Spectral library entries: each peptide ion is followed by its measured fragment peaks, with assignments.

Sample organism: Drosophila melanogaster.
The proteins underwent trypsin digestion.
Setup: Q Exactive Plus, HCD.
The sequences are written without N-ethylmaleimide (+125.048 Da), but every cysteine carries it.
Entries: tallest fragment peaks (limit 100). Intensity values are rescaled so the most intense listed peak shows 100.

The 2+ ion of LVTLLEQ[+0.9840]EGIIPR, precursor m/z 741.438
(110.072,23)
(120.081,79)
(129.103,55)
(130.065,11)
(132.081,10)
(136.076,50)
(137.117,19)
(143.118,12) [int. GI-CO]
(147.113,13)
(155.118,9)
(155.127,11)
(159.092,24)
(171.113,23) [int. GI]
(173.129,8) [int. VT-CO]
(175.119,34) [y1]
(183.113,8) [int. VT-H2O]
(183.150,8) [int. IP-CO]
(185.128,11)
(185.165,74) [a2]
(187.072,8) [int. EG]
(187.144,30) [int. TL-CO]
(197.129,13) [int. TL-H2O]
(199.181,13) [int. LL-CO]
(200.140,8)
(201.070,9)
(201.124,19) [int. VT]
(211.145,9) [int. IP]
(211.181,8)
(213.160,54) [b2]
(215.139,36) [int. TL]
(216.114,16)
(227.103,11)
(227.176,15) [int. LL]
(228.135,9)
(229.119,9)
(233.165,8)
(242.149,8)
(243.134,20) [int. LE]
(244.109,13)
(245.129,8)
(251.176,15)
(267.150,16)
(268.202,8)
(272.172,93) [y2]
(274.188,13)
(296.197,57) [b3-H2O]
(299.062,31)
(300.138,10)
(300.156,24) [int. EGI]
(302.196,12)
(314.208,51) [b3]
(326.172,8)
(328.133,15)
(328.223,13) [int. TLL]
(359.029,18)
(381.286,16)
(385.257,44) [y3]
(387.272,10)
(399.298,11) [a4]
(409.281,29) [b4-H2O]
(415.039,9)
(427.292,22) [b4]
(441.308,9)
(443.252,8)
(446.276,9)
(537.315,47)
(540.376,8) [b5]
(555.362,39) [y5]
(591.785,31)
(615.325,31)
(620.295,16)
(643.341,12)
(669.419,8) [b6]
(684.405,30) [y6]
(685.437,9)
(704.373,9)
(707.422,8)
(714.378,21)
(728.409,9)
(794.454,14)
(813.442,65) [y7]
(857.452,14)
(920.428,18)
(924.481,8) [y8-H2O]
(926.530,15)
(927.520,9)
(942.490,100) [y8]
(945.547,10)
(960.568,12)
(976.972,12)
(984.526,8) [b9]
(1017.586,36)
(1036.584,9)
(1055.575,85) [y9]
(1085.513,9)
(1168.659,29) [y10]
(1180.653,11)
(1183.656,13)
(1239.583,23)
(1269.708,54) [y11]
Confidence: 0.90

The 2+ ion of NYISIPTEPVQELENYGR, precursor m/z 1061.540
(147.113,2)
(170.092,2)
(170.185,2)
(170.193,5)
(170.305,4)
(170.416,2)
(175.119,3) [y1]
(181.061,4)
(182.862,1)
(182.974,1)
(185.128,2)
(198.087,2)
(201.123,2) [int. IS]
(215.139,3)
(226.118,3)
(228.134,3) [int. VQ]
(232.140,1) [y2]
(244.166,2)
(250.119,12) [a2]
(261.126,1)
(262.086,26)
(263.069,2)
(278.114,23) [b2]
(294.148,3)
(296.197,2)
(297.156,3)
(310.139,2) [int. PTE-H2O]
(311.171,3)
(315.166,2)
(328.150,2) [int. PTE]
(346.176,3)
(357.158,2)
(358.141,2)
(372.158,2)
(374.171,2) [b3-NH3]
(375.170,12)
(390.169,3)
(391.198,25) [b3]
(395.193,1)
(407.232,2)
(431.196,2)
(432.194,1)
(432.225,2)
(443.194,3)
(448.223,2)
(458.206,3)
(459.188,3)
(459.260,2)
(460.219,48) [b4-H2O]
(476.218,16)
(478.231,13) [b4]
(509.246,2) [y4]
(528.281,2)
(545.308,2)
(573.304,13) [b5-H2O]
(665.319,2)
(751.373,2) [y6]
(766.373,13) [y13^2+]
(791.387,2)
(822.899,4)
(823.387,6)
(828.383,3)
(873.909,2)
(882.438,1)
(899.418,2)
(900.436,2)
(952.447,1)
(971.449,2)
(978.451,1)
(993.452,2)
(1001.960,3)
(1008.465,3) [y8]
(1016.966,4)
(1052.489,1)
(1063.557,3)
(1176.523,5)
(1204.597,16) [y10]
(1239.547,1)
(1289.610,4)
(1333.640,2) [y11]
(1344.728,1)
(1353.634,1)
(1357.640,1)
(1388.666,2)
(1391.652,1)
(1420.656,3)
(1421.659,3)
(1434.685,2) [y12]
(1500.818,1)
(1513.730,3) [y13-H2O]
(1514.721,3) [y13-NH3]
(1531.739,100) [y13]
(1548.740,1)
(1581.766,9)
(1627.774,2)
(1644.805,6)
(1645.764,27)
(1731.857,10) [y15]
(1746.824,4)
(1845.951,2)
Confidence: 0.90

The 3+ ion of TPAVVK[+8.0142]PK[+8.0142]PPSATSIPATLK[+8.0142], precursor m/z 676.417
(147.113,18)
(155.127,15) [y1]
(169.097,10) [int. PA]
(169.134,11)
(171.113,22) [a2]
(197.129,17)
(199.108,20) [b2]
(201.123,5) [int. SI]
(229.119,5)
(234.169,14) [int. K[+8.0142]P]
(236.185,5) [int. VK[+8.0142]]
(246.181,11)
(252.135,10) [b3-H2O]
(268.166,9) [int. PAV]
(268.211,9) [y2]
(270.145,38) [b3]
(284.161,10)
(339.203,6)
(341.183,5)
(341.218,16) [a4]
(349.187,6)
(351.203,5) [b4-H2O]
(357.213,5)
(359.265,7)
(367.198,49)
(367.232,6) [int. PAVV]
(369.214,38) [b4]
(369.258,5) [y3]
(370.279,5) [int. K[+8.0142]PK[+8.0142]]
(385.208,23)
(417.283,5)
(440.286,5) [a5]
(450.270,6) [b5-H2O]
(467.807,9) [b9^2+]
(468.282,24) [b5]
(470.297,5)
(480.282,17)
(497.254,4)
(498.293,5)
(534.807,6)
(537.349,26) [y5]
(547.320,6) [y11^2+]
(559.346,8)
(578.323,4)
(581.327,5)
(586.843,5)
(595.372,6) [b12^2+]
(595.847,100) [y12^2+]
(599.341,6)
(604.391,9) [b6]
(609.298,4)
(610.382,16) [y18^3+]
(619.842,19)
(637.064,5)
(642.399,4)
(642.733,50) [y19^3+]
(655.738,5)
(658.372,13)
(661.741,19)
(663.903,4) [y13^2+]
(664.408,4) [y13^2+ isotope]
(667.378,21)
(670.078,4)
(670.413,41) [precursor-H2O^3+]
(696.404,9)
(708.368,6)
(712.428,37) [y14^2+]
(736.505,5)
(736.946,6) [b15-H2O^2+]
(737.462,10) [y7]
(745.950,13) [b15^2+]
(753.426,32)
(771.480,4) [y15-H2O^2+]
(779.980,5)
(780.483,33) [y15^2+]
(793.422,5)
(822.496,7)
(829.513,6)
(830.017,57) [y16^2+]
(837.556,10) [b8]
(838.508,13) [y8]
(854.473,77)
(871.515,9) [b18-H2O^2+]
(879.052,5)
(879.551,20) [y17^2+]
(880.523,6) [b18^2+]
(909.546,8) [y9]
(914.569,5)
(915.069,40) [y18^2+]
(928.057,4) [b19-H2O^2+]
(967.559,19)
(993.500,10)
(996.580,8) [y10]
(1068.607,7)
(1093.633,18) [y11]
(1106.583,18)
(1155.637,14)
(1190.688,16) [y12]
(1205.653,16)
(1423.848,7) [y14]
Confidence: 0.99